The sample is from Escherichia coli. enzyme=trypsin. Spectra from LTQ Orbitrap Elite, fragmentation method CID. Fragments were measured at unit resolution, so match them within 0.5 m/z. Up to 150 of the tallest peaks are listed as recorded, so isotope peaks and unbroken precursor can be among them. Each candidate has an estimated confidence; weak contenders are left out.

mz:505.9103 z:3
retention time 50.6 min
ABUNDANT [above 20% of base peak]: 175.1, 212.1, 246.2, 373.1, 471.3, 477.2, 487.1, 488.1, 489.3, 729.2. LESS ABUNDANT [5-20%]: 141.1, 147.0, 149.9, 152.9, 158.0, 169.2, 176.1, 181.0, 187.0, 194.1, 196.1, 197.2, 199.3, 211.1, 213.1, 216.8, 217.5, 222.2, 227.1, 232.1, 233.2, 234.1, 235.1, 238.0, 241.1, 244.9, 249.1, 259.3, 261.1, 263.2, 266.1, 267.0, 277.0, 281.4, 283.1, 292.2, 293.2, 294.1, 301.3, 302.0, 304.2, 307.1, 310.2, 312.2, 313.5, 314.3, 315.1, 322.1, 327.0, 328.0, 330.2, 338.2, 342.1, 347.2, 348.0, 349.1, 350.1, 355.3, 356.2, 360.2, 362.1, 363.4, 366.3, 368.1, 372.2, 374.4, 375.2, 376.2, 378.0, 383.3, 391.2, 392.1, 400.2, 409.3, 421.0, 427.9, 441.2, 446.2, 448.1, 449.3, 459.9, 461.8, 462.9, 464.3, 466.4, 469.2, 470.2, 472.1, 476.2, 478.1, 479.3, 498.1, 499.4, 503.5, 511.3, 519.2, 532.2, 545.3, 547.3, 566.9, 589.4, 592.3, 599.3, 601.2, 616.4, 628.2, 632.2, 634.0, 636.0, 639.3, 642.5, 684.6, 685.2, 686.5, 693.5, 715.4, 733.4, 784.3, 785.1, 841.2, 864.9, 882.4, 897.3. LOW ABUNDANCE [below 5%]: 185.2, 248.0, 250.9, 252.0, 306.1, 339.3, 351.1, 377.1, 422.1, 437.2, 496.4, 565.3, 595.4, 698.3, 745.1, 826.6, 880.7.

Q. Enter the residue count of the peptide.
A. It contains 13 residues.

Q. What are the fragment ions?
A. 246.2 -> y2; 227.1 -> b2-18; 391.2 -> y7^2; 636.0 -> b11^2; 147.0 -> y1; 685.2 -> b12^2; 383.3 -> y3

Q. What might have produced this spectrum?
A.
#1 DEFKQSEGDPHVK | 0.99

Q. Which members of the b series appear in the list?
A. b11 and b12.